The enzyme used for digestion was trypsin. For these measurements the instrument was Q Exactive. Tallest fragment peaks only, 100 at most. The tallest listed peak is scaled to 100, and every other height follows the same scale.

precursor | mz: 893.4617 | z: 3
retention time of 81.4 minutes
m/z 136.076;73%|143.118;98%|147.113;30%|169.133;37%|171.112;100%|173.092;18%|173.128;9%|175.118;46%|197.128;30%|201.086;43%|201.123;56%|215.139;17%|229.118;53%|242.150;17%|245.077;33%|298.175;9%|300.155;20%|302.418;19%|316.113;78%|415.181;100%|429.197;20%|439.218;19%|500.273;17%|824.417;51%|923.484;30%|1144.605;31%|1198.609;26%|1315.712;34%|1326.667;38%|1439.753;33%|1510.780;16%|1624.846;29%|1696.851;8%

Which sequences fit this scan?
VAEDIASPVTANAIQQFVKQEYEK
Confidence: very strong, 99%

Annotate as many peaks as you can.
* 171.112 = b2
* 415.181 = b4
* 143.118 = a2
* 316.113 = AED internal
* 136.076 = Imm-Y
* 201.123 = VT internal
* 229.118 = DI internal
* 824.417 = y6
* 201.086 = AE internal
* 1326.667 = y10
* 169.133 = PV-CO internal
* 1439.753 = y11
* 245.077 = ED internal
* 923.484 = y7
* 197.128 = PV internal
* 147.113 = y1
* 1198.609 = y9
* 300.155 = b3
* 429.197 = AEDI internal
* 439.218 = y3
* 173.092 = TA internal
* 242.150 = IQ internal
* 1510.780 = y12
* 298.175 = PVT internal
* 173.128 = VT-CO internal

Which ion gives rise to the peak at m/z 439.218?
The signal at m/z 439.218 is annotated y3: the last 3 residues (YEK), charge 1+.

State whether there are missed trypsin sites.
Count: 1. Location: after K19.